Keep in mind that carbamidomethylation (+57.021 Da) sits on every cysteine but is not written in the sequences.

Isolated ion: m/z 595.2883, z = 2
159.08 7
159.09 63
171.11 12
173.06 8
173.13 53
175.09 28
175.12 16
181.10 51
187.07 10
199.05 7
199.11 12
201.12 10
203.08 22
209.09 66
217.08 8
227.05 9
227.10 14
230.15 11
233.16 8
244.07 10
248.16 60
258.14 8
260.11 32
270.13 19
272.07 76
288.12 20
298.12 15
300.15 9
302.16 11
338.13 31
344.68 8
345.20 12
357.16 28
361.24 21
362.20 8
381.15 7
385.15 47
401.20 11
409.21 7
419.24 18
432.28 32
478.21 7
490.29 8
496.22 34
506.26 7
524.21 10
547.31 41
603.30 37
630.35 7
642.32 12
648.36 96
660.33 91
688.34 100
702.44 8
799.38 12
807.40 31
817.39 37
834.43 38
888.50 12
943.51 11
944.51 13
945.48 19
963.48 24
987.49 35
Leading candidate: AMGIEPGDMIR, probable
Modified residues: none; Formula: C49H84N14O16S2; Calculated monoisotopic mass: 1188.5631 Da; Bonds covered: 6 of 10; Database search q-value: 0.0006; Residues the ladder does not order: A1-M2, P6-D8, M9-I10
Assignments: a2 at 175.09, y1 at 175.12, b2 at 203.08, b3 at 260.11, y6 2+ at 344.68, y3 at 419.24, y6 at 688.34, y7-H2O at 799.38, y7 at 817.39, y9 at 987.49
Probable co-eluting peptide: EPEWTDALTK/2 at m/z 595.29, with b2 at 227.10, y2 at 248.16, y3 at 361.24, y4 at 432.28, y5 at 547.31, y6 at 648.36, y7 at 834.43, y8 at 963.48

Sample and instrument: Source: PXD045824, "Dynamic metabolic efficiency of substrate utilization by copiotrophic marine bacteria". Species listed for the study: Alteromonas macleodii and Ruegeria pomeroyi DSS-3. Digestion: trypsin. Data were collected on Orbitrap Fusion.